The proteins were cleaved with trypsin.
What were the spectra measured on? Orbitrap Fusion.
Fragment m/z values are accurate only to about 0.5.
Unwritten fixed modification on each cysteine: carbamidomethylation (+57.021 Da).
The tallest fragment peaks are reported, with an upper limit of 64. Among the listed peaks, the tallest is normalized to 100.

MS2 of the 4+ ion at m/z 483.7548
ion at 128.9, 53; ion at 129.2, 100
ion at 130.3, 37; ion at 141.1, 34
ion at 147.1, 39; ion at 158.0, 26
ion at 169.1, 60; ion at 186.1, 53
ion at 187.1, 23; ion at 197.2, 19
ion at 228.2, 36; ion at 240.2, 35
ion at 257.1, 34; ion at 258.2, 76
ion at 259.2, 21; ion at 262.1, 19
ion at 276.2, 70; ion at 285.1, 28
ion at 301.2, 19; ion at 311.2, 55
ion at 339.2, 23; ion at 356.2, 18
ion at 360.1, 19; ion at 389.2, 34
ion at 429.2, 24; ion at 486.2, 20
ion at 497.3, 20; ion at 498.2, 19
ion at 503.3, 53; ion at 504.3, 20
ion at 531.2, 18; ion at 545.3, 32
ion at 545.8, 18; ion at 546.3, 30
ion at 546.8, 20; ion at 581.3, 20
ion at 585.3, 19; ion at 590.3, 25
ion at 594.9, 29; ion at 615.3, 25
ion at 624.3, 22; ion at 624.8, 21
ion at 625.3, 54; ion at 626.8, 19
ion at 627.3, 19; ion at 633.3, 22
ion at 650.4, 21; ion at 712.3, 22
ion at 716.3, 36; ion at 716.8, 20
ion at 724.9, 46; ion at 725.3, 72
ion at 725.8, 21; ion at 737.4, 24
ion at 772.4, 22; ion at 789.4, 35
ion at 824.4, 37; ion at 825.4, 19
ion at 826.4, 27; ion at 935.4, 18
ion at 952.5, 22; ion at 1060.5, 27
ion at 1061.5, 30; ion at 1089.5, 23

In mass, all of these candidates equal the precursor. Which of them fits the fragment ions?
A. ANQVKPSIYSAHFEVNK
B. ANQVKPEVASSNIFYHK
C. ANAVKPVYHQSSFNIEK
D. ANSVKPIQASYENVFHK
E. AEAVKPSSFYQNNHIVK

Candidate C: ANAVKPVYHQSSFNIEK. Ion types: b and y; matched: 7 for A, 6 for B, 17 for C, 6 for D and 5 for E.

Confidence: 0.99
Peak identities:
- 147.1: y1
- 276.2: y2
- 389.2: y3
- 503.3: y4
- 650.4: y5
- 737.4: y6
- 824.4: y7
- 952.5: y8
- 1089.5: y9
- 545.3: y9(2+)
- 626.8: y10(2+)
- 725.3: y12(2+)
- 186.1: b2
- 257.1: b3
- 356.2: b4
- 581.3: b6
- 772.4: b14(2+)
- 486.2: y4-17
- 169.1: b2-17
- 339.2: b4-17
- 158.0: a2
- 129.2: y1-18 or b3(2+)
- 504.3: y4+i
- 825.4: y7+i